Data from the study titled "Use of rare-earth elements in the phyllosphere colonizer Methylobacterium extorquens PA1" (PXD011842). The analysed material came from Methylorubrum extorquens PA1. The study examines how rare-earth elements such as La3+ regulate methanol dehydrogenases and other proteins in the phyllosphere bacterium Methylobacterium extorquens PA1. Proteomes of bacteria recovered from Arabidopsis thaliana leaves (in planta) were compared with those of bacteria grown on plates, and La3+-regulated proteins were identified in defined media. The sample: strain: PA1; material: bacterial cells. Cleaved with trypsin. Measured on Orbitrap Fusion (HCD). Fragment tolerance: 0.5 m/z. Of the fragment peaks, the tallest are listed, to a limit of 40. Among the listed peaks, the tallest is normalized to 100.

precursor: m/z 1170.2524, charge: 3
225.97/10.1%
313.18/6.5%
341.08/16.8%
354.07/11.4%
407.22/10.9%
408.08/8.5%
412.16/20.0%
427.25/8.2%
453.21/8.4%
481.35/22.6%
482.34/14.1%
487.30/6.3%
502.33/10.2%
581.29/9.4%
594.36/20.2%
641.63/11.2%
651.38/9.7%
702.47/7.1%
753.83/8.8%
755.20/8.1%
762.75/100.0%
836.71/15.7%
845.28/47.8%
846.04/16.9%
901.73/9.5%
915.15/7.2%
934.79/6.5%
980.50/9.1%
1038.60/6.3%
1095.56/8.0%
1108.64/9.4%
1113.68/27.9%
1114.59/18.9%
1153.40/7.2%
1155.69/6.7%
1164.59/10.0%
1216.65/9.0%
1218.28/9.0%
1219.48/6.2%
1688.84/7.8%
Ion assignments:
407.22 → y3
651.38 → y5
980.50 → y8
1108.64 → y10
1688.84 → y16
845.28 → y16++
901.73 → y17++
341.08 → b4
412.16 → b5
1113.68 → b11
641.63 → b13++
762.75 → b16++
481.35 → b6-H2O
594.36 → b7-H2O
1095.56 → b11-H2O
313.18 → a4
1164.59 → precursor-H2O+++
Peptide: [-17.0265]-QSAAASLKPFEPAGQGALLPGANLQGASEIDEMTR (confidence 90%)
Chemical formula: C151H242N42O52S
Calculated monoisotopic mass: 3507.7304 Da
Precursor mass error: +1.4 ppm
Share of listed intensity explained: 61%
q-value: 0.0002
Measured neutral mass: 3507.735 Da
Order not shown by the fragments: Q1-A4, S6-E11, P12-A13, G14-G16, A17-L18, P20-Q25, G26-A27, S28-I30, D31-E32, M33-R35